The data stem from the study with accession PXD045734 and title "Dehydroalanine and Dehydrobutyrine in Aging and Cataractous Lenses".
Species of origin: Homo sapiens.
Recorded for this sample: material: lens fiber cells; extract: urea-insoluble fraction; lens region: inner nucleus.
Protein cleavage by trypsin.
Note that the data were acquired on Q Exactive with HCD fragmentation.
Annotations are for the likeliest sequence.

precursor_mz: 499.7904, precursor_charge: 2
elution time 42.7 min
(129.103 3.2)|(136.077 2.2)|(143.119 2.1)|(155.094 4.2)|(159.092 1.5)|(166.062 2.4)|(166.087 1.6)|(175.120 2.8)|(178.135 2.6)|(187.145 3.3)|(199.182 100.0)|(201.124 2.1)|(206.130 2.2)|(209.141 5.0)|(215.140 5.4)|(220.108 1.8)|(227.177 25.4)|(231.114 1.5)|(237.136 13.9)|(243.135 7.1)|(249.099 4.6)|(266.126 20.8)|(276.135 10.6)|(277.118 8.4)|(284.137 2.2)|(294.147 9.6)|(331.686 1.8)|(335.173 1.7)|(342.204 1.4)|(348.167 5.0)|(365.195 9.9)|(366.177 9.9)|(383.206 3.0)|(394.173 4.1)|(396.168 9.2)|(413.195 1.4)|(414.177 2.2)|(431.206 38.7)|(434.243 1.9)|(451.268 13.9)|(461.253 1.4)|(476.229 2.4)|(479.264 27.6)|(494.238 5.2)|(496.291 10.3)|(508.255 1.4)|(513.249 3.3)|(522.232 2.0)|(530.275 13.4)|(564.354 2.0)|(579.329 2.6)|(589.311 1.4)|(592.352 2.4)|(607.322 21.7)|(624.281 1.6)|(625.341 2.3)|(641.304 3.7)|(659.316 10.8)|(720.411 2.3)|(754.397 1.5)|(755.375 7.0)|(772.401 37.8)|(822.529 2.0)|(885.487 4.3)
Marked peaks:
mz,ion
166.087,y1 +F
294.147,y2 +Q
431.206,y3 +H
530.275,y4 +V
659.316,y5 +E
772.401,y6 +L
885.487,y7 +I
227.177,b2 +LI
276.135,y2-H2O
277.118,y2-NH3
413.195,y3-H2O
414.177,y3-NH3
513.249,y4-NH3
641.304,y5-H2O
754.397,y6-H2O
755.375,y6-NH3
434.243,y7-H2O++
199.182,a2
209.141,internal-VH-CO
215.140,internal-LE-CO
237.136,internal-VH
243.135,internal-LE
266.126,internal-HQ
342.204,internal-LEV
348.167,internal-EVH-H2O
365.195,internal-VHQ
366.177,internal-EVH
479.264,internal-LEVH
494.238,internal-EVHQ
Candidate: LILEVHQF, 0.99
Modified residues: none | Formula: C48H75N11O12 | Calculated mass: 997.5597 Da | Mass error: +6.6 ppm | Explained intensity: 75% | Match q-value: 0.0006 | Protein's organism: Homo sapiens | Neutral mass: 997.566 Da | Termini: one end was not made by the enzyme | Order taken from the database: none